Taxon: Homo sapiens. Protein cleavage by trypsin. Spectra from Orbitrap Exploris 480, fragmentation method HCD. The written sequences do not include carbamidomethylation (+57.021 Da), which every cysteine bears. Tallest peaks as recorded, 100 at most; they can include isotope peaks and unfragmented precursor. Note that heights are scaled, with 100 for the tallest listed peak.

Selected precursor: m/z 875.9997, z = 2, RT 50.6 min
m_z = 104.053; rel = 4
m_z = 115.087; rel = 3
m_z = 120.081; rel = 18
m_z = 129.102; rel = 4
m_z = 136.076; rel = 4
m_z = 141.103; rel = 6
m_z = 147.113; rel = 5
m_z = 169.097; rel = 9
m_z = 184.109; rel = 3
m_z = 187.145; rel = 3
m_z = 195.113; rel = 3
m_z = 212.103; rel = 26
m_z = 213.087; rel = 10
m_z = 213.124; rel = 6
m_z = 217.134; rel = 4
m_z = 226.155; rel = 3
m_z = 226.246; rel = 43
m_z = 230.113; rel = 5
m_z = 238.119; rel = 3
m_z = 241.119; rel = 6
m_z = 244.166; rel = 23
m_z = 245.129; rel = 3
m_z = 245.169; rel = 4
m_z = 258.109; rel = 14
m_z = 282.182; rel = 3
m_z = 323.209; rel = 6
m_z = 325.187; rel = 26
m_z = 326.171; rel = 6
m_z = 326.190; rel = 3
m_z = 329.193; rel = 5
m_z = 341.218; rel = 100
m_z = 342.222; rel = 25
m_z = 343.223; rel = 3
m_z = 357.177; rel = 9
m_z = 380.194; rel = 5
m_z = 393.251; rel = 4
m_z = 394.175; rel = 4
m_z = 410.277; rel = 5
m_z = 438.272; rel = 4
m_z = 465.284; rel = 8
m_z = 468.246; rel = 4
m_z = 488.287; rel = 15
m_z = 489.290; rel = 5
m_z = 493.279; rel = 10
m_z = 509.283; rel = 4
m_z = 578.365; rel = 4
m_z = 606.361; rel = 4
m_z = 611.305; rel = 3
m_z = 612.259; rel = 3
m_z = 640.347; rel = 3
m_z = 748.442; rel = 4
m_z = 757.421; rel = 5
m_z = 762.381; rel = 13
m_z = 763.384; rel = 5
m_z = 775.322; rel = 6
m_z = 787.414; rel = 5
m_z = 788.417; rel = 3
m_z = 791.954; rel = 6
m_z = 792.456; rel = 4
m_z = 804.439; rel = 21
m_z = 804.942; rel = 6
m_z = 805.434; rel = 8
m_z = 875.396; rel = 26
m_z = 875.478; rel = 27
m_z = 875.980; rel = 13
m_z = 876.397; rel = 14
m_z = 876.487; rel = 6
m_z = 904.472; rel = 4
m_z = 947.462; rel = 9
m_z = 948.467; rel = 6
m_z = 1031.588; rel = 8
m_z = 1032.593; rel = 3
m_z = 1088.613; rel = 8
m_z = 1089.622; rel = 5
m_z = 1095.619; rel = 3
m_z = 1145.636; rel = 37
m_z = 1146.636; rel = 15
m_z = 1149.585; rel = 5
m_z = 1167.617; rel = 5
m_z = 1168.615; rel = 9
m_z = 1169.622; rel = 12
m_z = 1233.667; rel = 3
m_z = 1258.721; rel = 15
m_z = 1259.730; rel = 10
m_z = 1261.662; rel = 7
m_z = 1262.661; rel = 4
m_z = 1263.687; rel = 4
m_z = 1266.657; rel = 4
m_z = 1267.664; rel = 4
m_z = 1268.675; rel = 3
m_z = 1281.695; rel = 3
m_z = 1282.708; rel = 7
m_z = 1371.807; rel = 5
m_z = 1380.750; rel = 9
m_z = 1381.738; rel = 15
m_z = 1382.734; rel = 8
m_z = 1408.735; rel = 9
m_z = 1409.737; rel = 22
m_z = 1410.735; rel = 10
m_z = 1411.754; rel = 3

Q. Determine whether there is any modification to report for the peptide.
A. Nope.

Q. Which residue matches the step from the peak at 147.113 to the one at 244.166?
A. A difference of 97.053 is observed; it matches proline (P), residue mass 97.053.

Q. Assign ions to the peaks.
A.
y1 +K: 147.113
y2 +P: 244.166
y3 +P: 341.218
y4 +F: 488.287
y6 +FI: 748.442
y9 +PSV: 1031.588
y10 +G: 1088.613
y11 +G: 1145.636
y12 +L: 1258.721
y13 +L: 1371.807
y15 2+ +PN: 791.954
b2 +PA: 169.097
b4 +PN: 380.194
b5 +L: 493.279
b6 +L: 606.361
y1-H2O: 129.102
y2-H2O: 226.155
y3-H2O: 323.209
a2: 141.103
a5: 465.284
a6: 578.365
internal-GGP: 212.103
internal-PNL: 325.187
internal-PNLL: 438.272
Imm-F: 120.081
y2 isotope: 245.169
internal-PNL isotope: 326.190
y3 isotope: 342.222
y3 2nd isotope: 343.223
y4 isotope: 489.290
y15 2+ isotope: 792.456
y9 isotope: 1032.593
y10 isotope: 1089.622
y11 isotope: 1146.636
y12 isotope: 1259.730

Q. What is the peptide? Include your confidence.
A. PAPNLLGGPSVFIFPPK
How sure: 99%

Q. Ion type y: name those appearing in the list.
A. y1, y2, y3, y4, y6, y9, y10, y11, y12, y13 and y15.

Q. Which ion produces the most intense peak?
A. Assignment for m/z 341.218: y3, i.e. the last 3 residues (PPK), charge 1+.

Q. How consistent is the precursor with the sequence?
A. Against the calculated m/z of 875.9982, the error is +1.8 ppm.

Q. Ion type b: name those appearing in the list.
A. b2, b4, b5 and b6.